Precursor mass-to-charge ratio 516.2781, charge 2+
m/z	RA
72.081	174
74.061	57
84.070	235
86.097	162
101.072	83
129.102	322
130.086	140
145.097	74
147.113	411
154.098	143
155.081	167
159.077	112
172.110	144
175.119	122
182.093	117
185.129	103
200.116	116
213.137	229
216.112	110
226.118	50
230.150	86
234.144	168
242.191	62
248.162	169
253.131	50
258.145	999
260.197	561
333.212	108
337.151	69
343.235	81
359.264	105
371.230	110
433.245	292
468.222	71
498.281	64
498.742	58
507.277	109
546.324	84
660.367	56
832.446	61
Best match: QAATNIGQTK (confidence 0.99)
Modified residues: none
Chemical formula: C42H74N14O16
Calculated monoisotopic mass: 1030.5407 Da
Mass error: +0.9 ppm
Source protein: Acyltransferase 3 domain-containing protein (SP_2057, A0A0H2URY7)
Taxon: Streptococcus pneumoniae
Labelled peaks: y1 (147.11), y2 (248.16), y4 (433.25), y5 (546.32), y6 (660.37), y8 (832.45), y1-H2O (129.10), y1-NH3 (130.09), y2-H2O (230.15), b2-H2O (182.09), b3-H2O (253.13), b5-H2O (468.22), a1 (101.07), a2 (172.11), parent-H2O²⁺ (507.28), Imm-T (74.06), Imm-L/I (86.10)

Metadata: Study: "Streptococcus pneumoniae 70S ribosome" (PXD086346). The analysed material came from Streptococcus pneumoniae TIGR4. Experimental condition: strain: TIGR4; material: purified 70S ribosome; genotype: wild type; extract: in-gel trypsin digest, three gel slices. Cleavage enzyme: trypsin. What were the spectra measured on? Q Exactive HF.